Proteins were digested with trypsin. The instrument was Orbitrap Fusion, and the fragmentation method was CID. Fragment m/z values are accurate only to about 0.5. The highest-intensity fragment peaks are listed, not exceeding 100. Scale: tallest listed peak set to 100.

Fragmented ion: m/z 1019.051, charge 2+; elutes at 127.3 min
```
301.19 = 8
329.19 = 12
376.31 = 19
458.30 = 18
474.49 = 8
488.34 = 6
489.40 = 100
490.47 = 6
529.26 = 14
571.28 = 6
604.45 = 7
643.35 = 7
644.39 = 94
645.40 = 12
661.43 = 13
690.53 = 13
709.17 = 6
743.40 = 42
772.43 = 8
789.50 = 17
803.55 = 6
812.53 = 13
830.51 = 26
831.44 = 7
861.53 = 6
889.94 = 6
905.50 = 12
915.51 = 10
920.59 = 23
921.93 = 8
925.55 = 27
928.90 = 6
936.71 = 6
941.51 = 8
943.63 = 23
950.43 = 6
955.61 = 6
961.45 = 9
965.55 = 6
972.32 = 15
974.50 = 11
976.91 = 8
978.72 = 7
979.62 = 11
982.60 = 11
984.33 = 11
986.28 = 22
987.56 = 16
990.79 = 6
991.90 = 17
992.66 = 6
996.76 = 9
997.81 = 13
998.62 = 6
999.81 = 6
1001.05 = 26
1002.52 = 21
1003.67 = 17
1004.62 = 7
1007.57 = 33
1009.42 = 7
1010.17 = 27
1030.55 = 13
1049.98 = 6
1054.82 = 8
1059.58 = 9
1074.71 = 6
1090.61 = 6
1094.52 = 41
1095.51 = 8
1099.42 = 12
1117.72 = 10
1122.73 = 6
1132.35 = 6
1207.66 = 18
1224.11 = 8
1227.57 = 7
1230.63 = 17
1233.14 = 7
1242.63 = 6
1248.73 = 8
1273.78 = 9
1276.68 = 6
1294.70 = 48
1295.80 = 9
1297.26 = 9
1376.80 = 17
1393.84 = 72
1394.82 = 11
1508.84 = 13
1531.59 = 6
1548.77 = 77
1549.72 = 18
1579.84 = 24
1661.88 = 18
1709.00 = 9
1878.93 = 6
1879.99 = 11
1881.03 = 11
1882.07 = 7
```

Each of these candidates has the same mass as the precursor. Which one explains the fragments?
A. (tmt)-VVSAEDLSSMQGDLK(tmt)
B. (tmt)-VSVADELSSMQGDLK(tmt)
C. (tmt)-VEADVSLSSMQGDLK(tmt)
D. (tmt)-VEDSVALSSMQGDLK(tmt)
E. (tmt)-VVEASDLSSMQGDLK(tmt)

Final answer: C, (tmt)-VEADVSLSSMQGDLK(tmt). Counting the matched b and y ions gives 19 for A, 19 for B, 27 for C, 21 for D and 19 for E.

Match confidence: confident, 99%
Assigned peaks: [(489.40, "y(2)"), (644.39, "b(4)"), (1548.77, "b(13)"), (1393.84, "y(11)"), (1294.70, "y(10)"), (743.40, "b(5)"), (1094.52, "y(8)"), (1007.57, "y(7)"), (925.55, "b(7)-H2O"), (1010.17, "parent-H2O^2"), (830.51, "b(6)"), (1579.84, "y(13)"), (920.59, "y(6)"), (943.63, "b(7)"), (376.31, "y(1)"), (458.30, "b(2)"), (1549.72, "b(13) 13C"), (1207.66, "y(9)"), (1661.88, "b(14)"), (1230.63, "b(10)-H2O"), (1376.80, "b(11) or y(11)-NH3"), (789.50, "y(5)"), (529.26, "b(3)"), (812.53, "b(6)-H2O"), (1508.84, "y(12)"), (1030.55, "b(8)"), (661.43, "y(4)"), (645.40, "b(4) 13C"), (329.19, "b(1)"), (1394.82, "y(11) 13C"), (1117.72, "b(9)"), (1709.00, "y(14)"), (1295.80, "y(10) 13C"), (772.43, "y(5)-NH3"), (1095.51, "y(8) 13C"), (1248.73, "b(10)"), (301.19, "a(1)"), (604.45, "y(3)"), (831.44, "b(6) 13C"), (643.35, "y(4)-H2O"), (490.47, "y(2) 13C"), (1276.68, "y(10)-H2O")]